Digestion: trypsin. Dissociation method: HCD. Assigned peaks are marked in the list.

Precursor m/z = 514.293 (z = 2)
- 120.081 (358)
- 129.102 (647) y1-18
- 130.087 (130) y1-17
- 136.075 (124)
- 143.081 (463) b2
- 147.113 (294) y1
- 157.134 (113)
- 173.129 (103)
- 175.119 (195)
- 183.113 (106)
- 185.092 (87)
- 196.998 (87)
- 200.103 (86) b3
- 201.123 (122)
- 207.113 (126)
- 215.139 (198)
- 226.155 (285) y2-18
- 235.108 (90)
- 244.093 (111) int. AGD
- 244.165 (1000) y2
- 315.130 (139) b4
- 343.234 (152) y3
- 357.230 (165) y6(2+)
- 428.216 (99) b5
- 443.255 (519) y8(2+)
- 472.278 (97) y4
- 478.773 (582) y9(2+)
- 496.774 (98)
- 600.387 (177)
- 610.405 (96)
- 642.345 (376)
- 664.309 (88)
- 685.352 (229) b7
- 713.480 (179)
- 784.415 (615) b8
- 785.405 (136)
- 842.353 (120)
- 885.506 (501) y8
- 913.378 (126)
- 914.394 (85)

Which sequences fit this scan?
* AAGDLKEVPK, probability 0.99

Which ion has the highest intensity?
m/z 244.165 is due to y2, that is, the last 2 residues (PK), charge 1+.

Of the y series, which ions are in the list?
y1, y2, y3, y4, y6, y8 and y9.

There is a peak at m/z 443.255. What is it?
The peak at m/z 443.255 comes from y8(2+), that is, the last 8 residues (GDLKEVPK), charge 2+.